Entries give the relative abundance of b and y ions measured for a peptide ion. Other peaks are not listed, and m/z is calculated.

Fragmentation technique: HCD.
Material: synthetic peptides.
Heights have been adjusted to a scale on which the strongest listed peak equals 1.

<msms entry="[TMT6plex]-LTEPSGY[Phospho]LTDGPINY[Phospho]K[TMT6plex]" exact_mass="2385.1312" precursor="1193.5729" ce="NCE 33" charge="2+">
<peakList>
  <peak mz="343.2543" intensity="0.400" ann="b(1)"/>
  <peak mz="376.2757" intensity="0.410" ann="y(1)"/>
  <peak mz="444.3019" intensity="0.250" ann="b(2)"/>
  <peak mz="573.3445" intensity="0.870" ann="b(3)"/>
  <peak mz="619.3054" intensity="0.120" ann="y(2)"/>
  <peak mz="733.3483" intensity="0.250" ann="y(3)"/>
  <peak mz="757.4293" intensity="0.070" ann="b(5)"/>
  <peak mz="814.4508" intensity="0.060" ann="b(6)"/>
  <peak mz="943.4852" intensity="0.110" ann="y(5)"/>
  <peak mz="1000.5066" intensity="1.000" ann="y(6)"/>
  <peak mz="1057.4805" intensity="0.080" ann="b(7)"/>
  <peak mz="1115.5336" intensity="0.130" ann="y(7)"/>
  <peak mz="1170.5646" intensity="0.050" ann="b(8)"/>
  <peak mz="1216.5812" intensity="0.080" ann="y(8)"/>
  <peak mz="1271.6122" intensity="0.050" ann="b(9)"/>
  <peak mz="1329.6653" intensity="0.050" ann="y(9)"/>
  <peak mz="1386.6392" intensity="0.380" ann="b(10)"/>
  <peak mz="1813.8013" intensity="0.050" ann="y(13)"/>
</peakList>
</msms>

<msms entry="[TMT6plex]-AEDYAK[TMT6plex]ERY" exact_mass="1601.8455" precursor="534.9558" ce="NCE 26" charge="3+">
<peakList>
  <peak mz="182.0812" intensity="0.010" ann="y(1)"/>
  <peak mz="338.1823" intensity="0.050" ann="y(2)"/>
  <peak mz="430.2499" intensity="0.030" ann="b(2)"/>
  <peak mz="448.2636" intensity="0.060" ann="y(5)++"/>
  <peak mz="529.7952" intensity="1.000" ann="y(6)++"/>
  <peak mz="545.2769" intensity="0.540" ann="b(3)"/>
  <peak mz="568.8212" intensity="0.090" ann="b(6)++"/>
  <peak mz="587.3087" intensity="0.040" ann="y(7)++"/>
  <peak mz="633.3425" intensity="0.170" ann="b(7)++"/>
  <peak mz="651.8300" intensity="0.020" ann="y(8)++"/>
  <peak mz="708.3402" intensity="0.030" ann="b(4)"/>
</peakList>
</msms>

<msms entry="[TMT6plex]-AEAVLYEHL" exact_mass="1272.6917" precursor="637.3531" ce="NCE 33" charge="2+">
<peakList>
  <peak mz="269.1608" intensity="1.000" ann="y(2)"/>
  <peak mz="301.2073" intensity="0.040" ann="b(1)"/>
  <peak mz="398.2034" intensity="0.150" ann="y(3)"/>
  <peak mz="430.2499" intensity="0.080" ann="b(2)"/>
  <peak mz="501.2870" intensity="0.160" ann="b(3)"/>
  <peak mz="561.2667" intensity="0.090" ann="y(4)"/>
  <peak mz="571.8058" intensity="0.520" ann="b(8)++"/>
  <peak mz="600.3555" intensity="0.530" ann="b(4)"/>
  <peak mz="674.3508" intensity="0.040" ann="y(5)"/>
  <peak mz="713.4395" intensity="0.720" ann="b(5)"/>
  <peak mz="876.5028" intensity="0.310" ann="b(6)"/>
  <peak mz="1005.5454" intensity="0.710" ann="b(7)"/>
</peakList>
</msms>

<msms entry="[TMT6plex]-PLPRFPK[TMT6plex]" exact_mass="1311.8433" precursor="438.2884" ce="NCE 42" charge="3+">
<peakList>
  <peak mz="237.1679" intensity="0.190" ann="y(2)++"/>
  <peak mz="327.2230" intensity="0.060" ann="b(1)"/>
  <peak mz="347.2341" intensity="0.290" ann="b(4)++"/>
  <peak mz="376.2757" intensity="0.600" ann="y(1)"/>
  <peak mz="420.7683" intensity="0.020" ann="b(5)++"/>
  <peak mz="437.2790" intensity="0.170" ann="y(5)++"/>
  <peak mz="440.3070" intensity="0.860" ann="b(2)"/>
  <peak mz="469.2947" intensity="0.010" ann="b(6)++"/>
  <peak mz="473.3285" intensity="1.000" ann="y(2)"/>
  <peak mz="493.8211" intensity="0.040" ann="y(6)++"/>
  <peak mz="537.3598" intensity="0.030" ann="b(3)"/>
  <peak mz="620.3969" intensity="0.170" ann="y(3)"/>
  <peak mz="873.5508" intensity="0.020" ann="y(5)"/>
</peakList>
</msms>

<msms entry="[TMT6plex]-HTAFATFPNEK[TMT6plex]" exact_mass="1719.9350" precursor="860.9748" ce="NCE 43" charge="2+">
<peakList>
  <peak mz="367.2291" intensity="0.880" ann="b(1)"/>
  <peak mz="376.2757" intensity="0.470" ann="y(1)"/>
  <peak mz="468.2768" intensity="0.520" ann="b(2)"/>
  <peak mz="505.3183" intensity="0.180" ann="y(2)"/>
  <peak mz="539.3139" intensity="0.580" ann="b(3)"/>
  <peak mz="619.3613" intensity="0.120" ann="y(3)"/>
  <peak mz="686.3823" intensity="0.500" ann="b(4)"/>
  <peak mz="716.4140" intensity="1.000" ann="y(4)"/>
  <peak mz="757.4194" intensity="0.330" ann="b(5)"/>
  <peak mz="858.4671" intensity="0.120" ann="b(6)"/>
  <peak mz="863.4824" intensity="0.210" ann="y(5)"/>
  <peak mz="964.5301" intensity="0.080" ann="y(6)"/>
  <peak mz="1005.5355" intensity="0.030" ann="b(7)"/>
  <peak mz="1035.5673" intensity="0.070" ann="y(7)"/>
  <peak mz="1182.6356" intensity="0.040" ann="y(8)"/>
  <peak mz="1354.7205" intensity="0.030" ann="y(10)"/>
</peakList>
</msms>

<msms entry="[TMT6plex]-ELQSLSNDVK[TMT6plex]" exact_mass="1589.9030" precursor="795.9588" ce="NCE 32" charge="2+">
<peakList>
  <peak mz="359.2128" intensity="0.550" ann="b(1)"/>
  <peak mz="376.2757" intensity="0.450" ann="y(1)"/>
  <peak mz="472.2969" intensity="0.450" ann="b(2)"/>
  <peak mz="475.3441" intensity="1.000" ann="y(2)"/>
  <peak mz="590.3711" intensity="0.100" ann="y(3)"/>
  <peak mz="600.3555" intensity="0.400" ann="b(3)"/>
  <peak mz="687.3875" intensity="0.320" ann="b(4)"/>
  <peak mz="704.4140" intensity="0.130" ann="y(4)"/>
  <peak mz="791.4460" intensity="0.350" ann="y(5)"/>
  <peak mz="800.4716" intensity="0.210" ann="b(5)"/>
  <peak mz="887.5035" intensity="0.130" ann="b(6)"/>
  <peak mz="904.5301" intensity="0.170" ann="y(6)"/>
  <peak mz="991.5621" intensity="0.360" ann="y(7)"/>
  <peak mz="1001.5465" intensity="0.060" ann="b(7)"/>
  <peak mz="1116.5735" intensity="0.750" ann="b(8)"/>
  <peak mz="1119.6207" intensity="0.210" ann="y(8)"/>
  <peak mz="1215.6418" intensity="0.180" ann="b(9)"/>
  <peak mz="1232.7048" intensity="0.230" ann="y(9)"/>
</peakList>
</msms>

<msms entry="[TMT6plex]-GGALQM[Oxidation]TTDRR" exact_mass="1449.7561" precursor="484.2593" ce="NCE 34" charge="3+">
<peakList>
  <peak mz="166.1137" intensity="1.000" ann="y(2)++"/>
  <peak mz="175.1190" intensity="0.090" ann="y(1)"/>
  <peak mz="223.6271" intensity="0.010" ann="y(3)++"/>
  <peak mz="274.1510" intensity="0.040" ann="y(4)++"/>
  <peak mz="324.6748" intensity="0.030" ann="y(5)++"/>
  <peak mz="331.2201" intensity="0.040" ann="y(2)"/>
  <peak mz="344.2131" intensity="0.010" ann="b(2)"/>
  <peak mz="415.2502" intensity="0.190" ann="b(3)"/>
  <peak mz="528.3343" intensity="0.160" ann="b(4)"/>
  <peak mz="638.8295" intensity="0.020" ann="b(10)++"/>
  <peak mz="648.3423" intensity="0.050" ann="y(5)"/>
  <peak mz="656.3929" intensity="0.060" ann="b(5)"/>
  <peak mz="1120.5505" intensity="0.040" ann="b(9)"/>
</peakList>
</msms>

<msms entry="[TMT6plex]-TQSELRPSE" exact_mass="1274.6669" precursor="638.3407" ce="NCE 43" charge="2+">
<peakList>
  <peak mz="148.0604" intensity="0.030" ann="y(1)"/>
  <peak mz="235.0925" intensity="0.230" ann="y(2)"/>
  <peak mz="331.2179" intensity="0.310" ann="b(1)"/>
  <peak mz="332.1452" intensity="0.650" ann="y(3)"/>
  <peak mz="459.2765" intensity="0.350" ann="b(2)"/>
  <peak mz="472.7718" intensity="0.420" ann="b(6)++"/>
  <peak mz="488.2463" intensity="0.080" ann="y(4)"/>
  <peak mz="546.3085" intensity="0.330" ann="b(3)"/>
  <peak mz="564.8141" intensity="0.070" ann="b(8)++"/>
  <peak mz="601.3304" intensity="0.640" ann="y(5)"/>
  <peak mz="675.3511" intensity="1.000" ann="b(4)"/>
  <peak mz="730.3730" intensity="0.070" ann="y(6)"/>
  <peak mz="788.4351" intensity="0.260" ann="b(5)"/>
  <peak mz="817.4050" intensity="0.140" ann="y(7)"/>
  <peak mz="945.4636" intensity="0.140" ann="y(8)"/>
</peakList>
</msms>

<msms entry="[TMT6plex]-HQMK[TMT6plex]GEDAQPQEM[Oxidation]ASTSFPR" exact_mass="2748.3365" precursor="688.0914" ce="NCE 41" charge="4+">
<peakList>
  <peak mz="175.1190" intensity="0.090" ann="y(1)"/>
  <peak mz="248.1475" intensity="0.090" ann="b(2)++"/>
  <peak mz="272.1717" intensity="0.120" ann="y(2)"/>
  <peak mz="328.5335" intensity="0.070" ann="b(4)+++"/>
  <peak mz="347.5407" intensity="0.040" ann="b(5)+++"/>
  <peak mz="367.2291" intensity="0.180" ann="b(1)"/>
  <peak mz="390.5549" intensity="0.070" ann="b(6)+++"/>
  <peak mz="419.2401" intensity="0.080" ann="y(3)"/>
  <peak mz="428.8972" intensity="0.270" ann="b(7)+++"/>
  <peak mz="452.5762" intensity="0.100" ann="b(8)+++"/>
  <peak mz="492.2967" intensity="0.100" ann="b(4)++"/>
  <peak mz="495.2877" intensity="0.120" ann="b(2)"/>
  <peak mz="506.2722" intensity="0.100" ann="y(4)"/>
  <peak mz="520.8074" intensity="0.040" ann="b(5)++"/>
  <peak mz="585.3287" intensity="0.160" ann="b(6)++"/>
  <peak mz="607.3198" intensity="0.180" ann="y(5)"/>
  <peak mz="633.7928" intensity="0.040" ann="y(11)++"/>
  <peak mz="642.8422" intensity="1.000" ann="b(7)++"/>
  <peak mz="678.3607" intensity="0.470" ann="b(8)++"/>
  <peak mz="694.3519" intensity="0.290" ann="y(6)"/>
  <peak mz="742.3900" intensity="0.890" ann="b(9)++"/>
  <peak mz="765.3890" intensity="0.290" ann="y(7)"/>
  <peak mz="854.9457" intensity="0.040" ann="b(11)++"/>
  <peak mz="912.4244" intensity="0.060" ann="y(8)"/>
  <peak mz="919.4670" intensity="0.050" ann="b(12)++"/>
  <peak mz="1041.4669" intensity="0.050" ann="y(9)"/>
</peakList>
</msms>

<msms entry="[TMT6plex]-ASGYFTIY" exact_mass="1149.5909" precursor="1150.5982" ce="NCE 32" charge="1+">
<peakList>
  <peak mz="295.1652" intensity="0.010" ann="y(2)"/>
  <peak mz="301.2073" intensity="0.390" ann="b(1)"/>
  <peak mz="388.2393" intensity="0.310" ann="b(2)"/>
  <peak mz="445.2608" intensity="0.450" ann="b(3)"/>
  <peak mz="608.3242" intensity="1.000" ann="b(4)"/>
  <peak mz="755.3926" intensity="0.620" ann="b(5)"/>
  <peak mz="856.4402" intensity="0.690" ann="b(6)"/>
  <peak mz="969.5243" intensity="0.150" ann="b(7)"/>
</peakList>
</msms>

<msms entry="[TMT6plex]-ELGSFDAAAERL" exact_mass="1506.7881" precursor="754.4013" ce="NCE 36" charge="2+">
<peakList>
  <peak mz="132.1019" intensity="0.030" ann="y(1)"/>
  <peak mz="288.2030" intensity="0.270" ann="y(2)"/>
  <peak mz="359.2128" intensity="0.720" ann="b(1)"/>
  <peak mz="417.2456" intensity="0.030" ann="y(3)"/>
  <peak mz="472.2969" intensity="0.260" ann="b(2)"/>
  <peak mz="488.2827" intensity="0.030" ann="y(4)"/>
  <peak mz="529.3184" intensity="0.130" ann="b(3)"/>
  <peak mz="559.3198" intensity="0.040" ann="y(5)"/>
  <peak mz="616.3503" intensity="0.230" ann="b(4)"/>
  <peak mz="630.3569" intensity="1.000" ann="y(6)"/>
  <peak mz="688.8540" intensity="0.180" ann="b(11)++"/>
  <peak mz="745.3839" intensity="0.190" ann="y(7)"/>
  <peak mz="763.4188" intensity="0.070" ann="b(5)"/>
  <peak mz="878.4457" intensity="0.810" ann="b(6)"/>
  <peak mz="892.4523" intensity="0.060" ann="y(8)"/>
  <peak mz="949.4828" intensity="0.200" ann="b(7)"/>
  <peak mz="979.4843" intensity="0.040" ann="y(9)"/>
  <peak mz="1020.5200" intensity="0.200" ann="b(8)"/>
  <peak mz="1036.5059" intensity="0.280" ann="y(10)"/>
  <peak mz="1091.5570" intensity="0.080" ann="b(9)"/>
  <peak mz="1149.5898" intensity="0.250" ann="y(11)"/>
  <peak mz="1220.5996" intensity="0.070" ann="b(10)"/>
</peakList>
</msms>

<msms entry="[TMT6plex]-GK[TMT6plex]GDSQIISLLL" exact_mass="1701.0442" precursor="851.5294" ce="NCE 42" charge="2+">
<peakList>
  <peak mz="245.1860" intensity="0.040" ann="y(2)"/>
  <peak mz="516.2979" intensity="1.000" ann="b(6)++"/>
  <peak mz="572.8400" intensity="0.590" ann="b(7)++"/>
  <peak mz="629.3820" intensity="0.250" ann="b(8)++"/>
  <peak mz="644.4496" intensity="0.010" ann="b(2)"/>
  <peak mz="672.8980" intensity="0.200" ann="b(9)++"/>
  <peak mz="816.4980" intensity="0.040" ann="b(4)"/>
  <peak mz="903.5300" intensity="0.020" ann="b(5)"/>
  <peak mz="1031.5886" intensity="0.080" ann="b(6)"/>
  <peak mz="1144.6726" intensity="0.040" ann="b(7)"/>
  <peak mz="1257.7567" intensity="0.010" ann="b(8)"/>
</peakList>
</msms>